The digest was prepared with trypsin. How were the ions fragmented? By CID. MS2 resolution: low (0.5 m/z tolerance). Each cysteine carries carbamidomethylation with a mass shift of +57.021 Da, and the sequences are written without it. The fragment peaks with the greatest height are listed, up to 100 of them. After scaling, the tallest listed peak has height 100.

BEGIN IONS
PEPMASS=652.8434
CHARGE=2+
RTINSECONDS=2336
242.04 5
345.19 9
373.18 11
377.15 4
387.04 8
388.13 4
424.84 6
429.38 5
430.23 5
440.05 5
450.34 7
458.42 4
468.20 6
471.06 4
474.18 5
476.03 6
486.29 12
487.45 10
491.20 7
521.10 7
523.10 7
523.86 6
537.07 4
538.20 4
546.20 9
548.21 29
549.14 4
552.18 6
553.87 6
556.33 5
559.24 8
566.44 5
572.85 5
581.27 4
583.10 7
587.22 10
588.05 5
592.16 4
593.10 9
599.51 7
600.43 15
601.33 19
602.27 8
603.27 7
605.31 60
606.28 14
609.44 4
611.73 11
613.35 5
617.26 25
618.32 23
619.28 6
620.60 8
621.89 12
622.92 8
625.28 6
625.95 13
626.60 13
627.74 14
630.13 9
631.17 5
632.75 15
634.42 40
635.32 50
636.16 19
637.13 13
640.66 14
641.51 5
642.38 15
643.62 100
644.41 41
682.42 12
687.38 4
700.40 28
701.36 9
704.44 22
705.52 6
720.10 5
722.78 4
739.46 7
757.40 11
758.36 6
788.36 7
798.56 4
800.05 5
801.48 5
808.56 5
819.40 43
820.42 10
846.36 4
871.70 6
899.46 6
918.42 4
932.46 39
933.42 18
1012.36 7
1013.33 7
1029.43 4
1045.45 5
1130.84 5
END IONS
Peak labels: y3 +TTR (377.15); y4 +N (491.20); y5 +G (548.21); y6 +G (605.31); y7 +V (704.44); y8 +D (819.40); y9 +L (932.46); b4 (373.18); b5 +L (486.29); b6 +D (601.33); b7 +V (700.40); b8 +G (757.40); b11 +GNT (1029.43); y7-NH3 (687.38); y8-H2O (801.48); b3-H2O (242.04); b5-H2O (468.20); b7-H2O (682.42); b8-H2O (739.46); a4 (345.19); precursor-H2O++ (643.62); y5 M+1 (549.14); b6 M+1 (602.27); y6 M+1 (606.28); b7 M+1 (701.36); y7 M+1 (705.52); b8 M+1 (758.36); y8 M+1 (820.42); y9 M+1 (933.42)
Peptide: TSAILDVGGNTTR
Confidence in the match: almost certain
Modified residues: none
Error: -0.7 ppm
Backbone bonds with an ion: 8 of 12
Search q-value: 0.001
Observed mass: 1303.672 Da
Termini: one end was not made by the enzyme
Stretches of unproven order: T1-I4, T12-R13